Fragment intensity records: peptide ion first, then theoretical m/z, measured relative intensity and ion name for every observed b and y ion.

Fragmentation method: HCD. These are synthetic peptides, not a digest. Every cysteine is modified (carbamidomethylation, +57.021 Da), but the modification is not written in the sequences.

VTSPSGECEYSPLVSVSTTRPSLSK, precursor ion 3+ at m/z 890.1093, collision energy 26
(201.123, 223) (b(2)); (531.314, 220) (y(5)); (581.825, 143) (y(11)(2+)); (736.428, 413) (y(14)(2+)); (779.944, 354) (y(15)(2+)); (861.475, 352) (y(16)(2+)); (889.510, 152) (y(8)); (925.997, 289) (y(17)(2+))
(976.542, 551) (y(9)); (1006.012, 772) (y(18)(2+)); (1070.533, 155) (y(19)(2+)); (1075.611, 181) (y(10)); (1099.044, 467) (y(20)(2+)); (1142.560, 340) (y(21)(2+)); (1162.643, 708) (y(11)); (1191.086, 1000) (y(22)(2+))
(1234.602, 323) (y(23)(2+)); (1261.711, 126) (y(12)); (1471.848, 263) (y(14))

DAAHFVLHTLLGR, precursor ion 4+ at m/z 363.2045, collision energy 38
(175.119, 453) (y(1)); (187.071, 92) (b(2)); (198.087, 44) (b(4)(2+)); (232.140, 365) (y(2)); (345.224, 696) (y(3)); (348.711, 164) (y(6)(2+)); (395.167, 68) (b(4)); (405.253, 42) (y(7)(2+))
(458.309, 662) (y(4)); (542.236, 118) (b(5)); (559.356, 1000) (y(5)); (641.304, 92) (b(6)); (696.415, 246) (y(6)); (754.388, 39) (b(7)); (809.499, 199) (y(7)); (908.568, 50) (y(8))
(1055.636, 27) (y(9))

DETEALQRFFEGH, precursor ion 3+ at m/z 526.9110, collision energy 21
(156.077, 25) (y(1)); (213.098, 16) (y(2)); (245.077, 329) (b(2)); (342.141, 7) (y(3)); (346.124, 62) (b(3)); (396.693, 34) (y(6)(2+)); (460.722, 60) (y(7)(2+)); (472.228, 15) (b(8)(2+))
(475.167, 14) (b(4)); (489.209, 12) (y(4)); (517.264, 111) (y(8)(2+)); (546.204, 13) (b(5)); (552.783, 215) (y(9)(2+)); (617.304, 262) (y(10)(2+)); (636.278, 15) (y(5)); (667.828, 1000) (y(11)(2+))
(732.349, 7) (y(12)(2+))

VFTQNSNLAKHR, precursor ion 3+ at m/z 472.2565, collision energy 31
(175.119, 275) (y(1)); (247.144, 200) (b(2)); (256.159, 23) (y(4)(2+)); (312.178, 219) (y(2)); (348.192, 32) (b(3)); (413.238, 60) (y(7)(2+)); (440.273, 150) (y(3)); (470.260, 251) (y(8)(2+))
(511.310, 246) (y(4)); (534.289, 177) (y(9)(2+)); (584.813, 1000) (y(10)(2+)); (590.293, 101) (b(5)); (620.825, 32) (b(11)(2+)); (624.394, 89) (y(5)); (658.347, 400) (y(11)(2+)); (738.437, 112) (y(6))
(825.469, 130) (y(7)); (939.512, 304) (y(8))

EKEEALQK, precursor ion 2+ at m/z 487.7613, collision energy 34
(147.113, 739) (y(1)); (258.145, 695) (b(2)); (275.171, 435) (y(2)); (387.187, 85) (b(3)); (388.255, 238) (y(3)); (423.240, 320) (y(7)(2+)); (459.293, 374) (y(4)); (587.267, 50) (b(5))
(588.335, 422) (y(5)); (700.351, 187) (b(6)); (717.378, 1000) (y(6)); (845.473, 55) (y(7))

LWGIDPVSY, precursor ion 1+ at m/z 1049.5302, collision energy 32
(182.081, 37) (y(1)); (269.113, 299) (y(2)); (300.171, 656) (b(2)); (357.192, 677) (b(3)); (368.182, 57) (y(3)); (465.234, 1000) (y(4)); (470.276, 48) (b(4)); (580.261, 159) (y(5))
(585.303, 265) (b(5)); (781.424, 159) (b(7)); (868.456, 52) (b(8)); (936.446, 78) (y(8))

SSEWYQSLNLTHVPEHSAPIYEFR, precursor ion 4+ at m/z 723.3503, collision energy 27
(175.071, 187) (b(2)); (175.119, 34) (y(1)); (226.119, 47) (y(3)(2+)); (304.114, 225) (b(3)); (322.187, 109) (y(2)); (412.719, 138) (y(6)(2+)); (490.193, 173) (b(4)); (560.283, 88) (y(9)(2+))
(599.309, 24) (y(15)(3+)); (614.293, 76) (y(4)); (637.323, 35) (y(16)(3+)); (653.257, 65) (b(5)); (673.330, 277) (y(11)(2+)); (675.018, 66) (y(17)(3+)); (704.029, 330) (y(18)(3+)); (722.865, 473) (y(12)(2+))
(727.377, 33) (y(5)); (746.715, 343) (y(19)(3+)); (791.394, 102) (y(13)(2+)); (801.069, 1000) (y(20)(3+)); (824.430, 480) (y(6)); (841.918, 145) (y(14)(2+)); (863.096, 470) (y(21)(3+)); (895.467, 122) (y(7))
(898.460, 111) (y(15)(2+)); (906.110, 165) (y(22)(3+)); (935.121, 25) (y(23)(3+)); (955.481, 182) (y(16)(2+)); (982.499, 156) (y(8)); (998.463, 25) (b(17)(2+)); (1012.023, 88) (y(17)(2+)); (1055.539, 362) (y(18)(2+))
(1119.558, 153) (y(9)); (1119.569, 153) (y(19)(2+)); (1201.100, 33) (y(20)(2+)); (1345.654, 130) (y(11))

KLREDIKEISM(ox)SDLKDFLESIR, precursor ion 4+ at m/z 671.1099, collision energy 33
(175.119, 340) (y(1)); (242.186, 151) (b(2)); (288.203, 67) (y(2)); (321.682, 62) (b(5)(2+)); (375.235, 262) (y(3)); (442.272, 243) (b(7)(2+)); (504.278, 663) (y(4)); (504.280, 663) (y(8)(2+))
(506.793, 351) (b(8)(2+)); (521.268, 30) (b(13)(3+)); (560.822, 274) (y(9)(2+)); (563.335, 268) (b(9)(2+)); (606.851, 82) (b(10)(2+)); (617.362, 405) (y(5)); (640.003, 87) (b(16)(3+)); (642.357, 1000) (b(5))
(643.000, 53) (y(16)(3+)); (661.851, 44) (y(11)(2+)); (680.369, 57) (b(11)(2+)); (680.694, 125) (y(17)(3+)); (735.369, 62) (y(12)(2+)); (755.441, 323) (b(6)); (764.430, 459) (y(6)); (778.885, 221) (y(13)(2+))
(781.398, 338) (b(13)(2+)); (835.427, 190) (y(14)(2+)); (836.440, 89) (b(21)(3+)); (837.940, 129) (b(14)(2+)); (879.457, 827) (y(7)); (883.536, 113) (b(7)); (899.948, 208) (y(15)(2+)); (963.996, 55) (y(16)(2+))
(1007.552, 148) (y(8)); (1012.579, 82) (b(8)); (1120.636, 57) (y(9))

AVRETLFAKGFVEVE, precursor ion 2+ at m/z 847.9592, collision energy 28
(148.060, 314) (y(1)); (171.113, 90) (b(2)); (247.129, 158) (y(2)); (327.214, 126) (b(3)); (376.171, 121) (y(3)); (537.309, 130) (b(10)(2+)); (557.304, 149) (b(5)); (610.843, 308) (b(11)(2+))
(660.377, 467) (b(12)(2+)); (670.388, 401) (b(6)); (724.898, 845) (b(13)(2+)); (774.433, 961) (b(14)(2+)); (807.425, 206) (y(7)); (817.457, 712) (b(7)); (878.462, 224) (y(8)); (888.494, 1000) (b(8))
(1016.589, 611) (b(9)); (1220.679, 173) (b(11)); (1319.747, 213) (b(12))

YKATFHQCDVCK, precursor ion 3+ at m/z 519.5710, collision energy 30
(136.075, 423) (imm(Y)); (147.113, 96) (y(1)); (292.166, 103) (b(2)); (307.143, 198) (y(2)); (363.203, 42) (b(3)); (374.692, 7) (b(6)(2+)); (405.168, 11) (y(6)(2+)); (406.212, 127) (y(3))
(438.722, 12) (b(7)(2+)); (473.697, 236) (y(7)(2+)); (521.239, 33) (y(4)); (547.231, 136) (y(8)(2+)); (576.251, 57) (b(9)(2+)); (597.755, 145) (y(9)(2+)); (625.785, 34) (b(10)(2+)); (633.274, 1000) (y(10)(2+))
(681.269, 137) (y(5)); (697.321, 265) (y(11)(2+)); (748.378, 35) (b(6)); (809.328, 156) (y(6)); (946.387, 103) (y(7)); (1093.455, 30) (y(8)); (1194.503, 7) (y(9))

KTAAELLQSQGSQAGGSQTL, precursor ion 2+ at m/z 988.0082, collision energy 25
(132.102, 61) (y(1)); (230.150, 59) (b(2)); (233.150, 188) (y(2)); (301.187, 91) (b(3)); (361.208, 236) (y(3)); (372.224, 171) (b(4)); (448.240, 78) (y(4)); (501.267, 329) (b(5))
(505.262, 88) (y(5)); (562.283, 425) (y(6)); (614.351, 619) (b(6)); (633.320, 444) (y(7)); (671.852, 36) (b(13)(2+)); (707.370, 117) (b(14)(2+)); (727.435, 944) (b(7)); (735.881, 38) (b(15)(2+))
(761.379, 171) (y(8)); (764.392, 99) (b(16)(2+)); (807.908, 165) (b(17)(2+)); (848.411, 116) (y(9)); (855.493, 1000) (b(8)); (871.937, 298) (b(18)(2+)); (905.432, 389) (y(10)); (922.461, 580) (b(19)(2+))
(942.525, 311) (b(9)); (1033.491, 137) (y(11)); (1070.584, 492) (b(10)); (1120.523, 433) (y(12)); (1127.605, 131) (b(11)); (1214.638, 171) (b(12)); (1248.582, 195) (y(13)); (1342.696, 204) (b(13))
(1361.666, 73) (y(14)); (1413.733, 284) (b(14)); (1470.755, 72) (b(15)); (1527.776, 50) (b(16)); (1614.808, 24) (b(17))

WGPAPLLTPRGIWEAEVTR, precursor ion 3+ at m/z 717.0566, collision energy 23
(175.119, 9) (y(1)); (244.108, 121) (b(2)); (341.161, 59) (b(3)); (375.235, 3) (y(3)); (412.198, 262) (b(4)); (445.722, 4) (y(7)(2+)); (509.251, 5) (b(5)); (575.315, 15) (y(5))
(622.335, 16) (b(6)); (630.367, 17) (b(12)(2+)); (657.352, 42) (y(11)(2+)); (707.875, 116) (y(12)(2+)); (735.419, 22) (b(7)); (764.418, 81) (y(13)(2+)); (787.928, 5) (b(14)(2+)); (820.960, 31) (y(14)(2+))
(836.466, 4) (b(8)); (869.486, 1000) (y(15)(2+)); (890.437, 12) (y(7)); (905.005, 109) (y(16)(2+)); (953.531, 311) (y(17)(2+)); (982.042, 302) (y(18)(2+))